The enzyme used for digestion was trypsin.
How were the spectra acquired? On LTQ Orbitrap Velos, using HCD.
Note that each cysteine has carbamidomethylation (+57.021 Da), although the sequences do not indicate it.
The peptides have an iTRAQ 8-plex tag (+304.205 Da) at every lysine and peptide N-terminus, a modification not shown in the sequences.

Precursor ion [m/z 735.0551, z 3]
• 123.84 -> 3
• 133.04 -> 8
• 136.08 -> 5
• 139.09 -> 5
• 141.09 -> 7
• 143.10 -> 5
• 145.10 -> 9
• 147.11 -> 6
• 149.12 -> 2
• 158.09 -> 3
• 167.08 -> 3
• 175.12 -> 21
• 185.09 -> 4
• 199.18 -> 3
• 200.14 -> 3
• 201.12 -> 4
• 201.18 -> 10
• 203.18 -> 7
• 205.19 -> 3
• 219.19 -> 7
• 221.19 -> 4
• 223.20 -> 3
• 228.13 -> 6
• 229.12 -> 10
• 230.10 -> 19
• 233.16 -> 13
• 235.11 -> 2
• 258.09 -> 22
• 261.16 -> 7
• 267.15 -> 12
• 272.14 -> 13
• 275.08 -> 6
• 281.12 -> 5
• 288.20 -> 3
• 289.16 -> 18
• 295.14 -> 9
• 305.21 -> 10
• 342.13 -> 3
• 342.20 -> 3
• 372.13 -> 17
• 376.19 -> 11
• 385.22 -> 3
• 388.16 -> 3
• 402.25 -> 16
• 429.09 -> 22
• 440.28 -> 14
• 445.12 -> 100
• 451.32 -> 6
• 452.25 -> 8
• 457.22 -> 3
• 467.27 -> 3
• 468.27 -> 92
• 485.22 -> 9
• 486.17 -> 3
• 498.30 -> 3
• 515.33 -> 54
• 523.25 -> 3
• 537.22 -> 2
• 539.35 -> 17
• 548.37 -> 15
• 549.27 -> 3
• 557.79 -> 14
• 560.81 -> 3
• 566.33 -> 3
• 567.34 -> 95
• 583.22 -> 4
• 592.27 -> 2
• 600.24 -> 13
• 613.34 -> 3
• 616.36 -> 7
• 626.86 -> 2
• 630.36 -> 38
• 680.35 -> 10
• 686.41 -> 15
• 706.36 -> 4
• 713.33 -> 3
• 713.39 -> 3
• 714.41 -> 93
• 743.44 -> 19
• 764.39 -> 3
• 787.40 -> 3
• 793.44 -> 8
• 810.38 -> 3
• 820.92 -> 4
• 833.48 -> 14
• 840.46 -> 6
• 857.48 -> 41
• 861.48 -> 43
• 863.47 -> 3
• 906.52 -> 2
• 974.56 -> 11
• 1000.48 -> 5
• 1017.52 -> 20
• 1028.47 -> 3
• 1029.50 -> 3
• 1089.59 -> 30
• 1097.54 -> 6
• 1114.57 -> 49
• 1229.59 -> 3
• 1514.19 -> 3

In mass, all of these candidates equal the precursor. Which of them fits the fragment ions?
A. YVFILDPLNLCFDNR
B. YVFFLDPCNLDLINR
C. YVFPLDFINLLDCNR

Select B (YVFFLDPCNLDLINR). b and y ions matched to peaks: 5 for A, 17 for B and 6 for C.

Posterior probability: 99%
Peak labels: 133.04 -> imm C(cam), 136.08 -> imm Y, 158.09 -> y1-NH3, 175.12 -> y1, 200.14 -> internal NL-CO, 201.12 -> internal LD-CO, 228.13 -> internal NL, 229.12 -> internal LD, 230.10 -> internal PC-CO, 233.16 -> internal FL-CO, 258.09 -> internal PC, 261.16 -> internal FL, 267.15 -> internal FF-CO, 272.14 -> y2-NH3, 275.08 -> internal CN, 289.16 -> y2, 295.14 -> internal FF, 305.21 -> cleaved tag, 342.20 -> internal LDL, 372.13 -> internal PCN, 376.19 -> internal FLD, 385.22 -> y3-NH3, 388.16 -> internal CNL, 402.25 -> y3, 440.28 -> a1, 468.27 -> b1, 485.22 -> internal PCNL, 498.30 -> y4-NH3, 515.33 -> y4, 523.25 -> internal FFLD, 539.35 -> a2, 549.27 -> y9-NH3 2+, 557.79 -> y9 2+, 567.34 -> b2, 600.24 -> internal PCNLD, 630.36 -> y5, 686.41 -> a3, 713.33 -> internal PCNLDL, 714.41 -> b3, 743.44 -> y6, 833.48 -> a4, 840.46 -> y7-NH3, 857.48 -> y7, 861.48 -> b4, 974.56 -> b5, 1000.48 -> y8-NH3, 1017.52 -> y8, 1089.59 -> b6, 1097.54 -> y9-NH3, 1114.57 -> y9, 1229.59 -> y10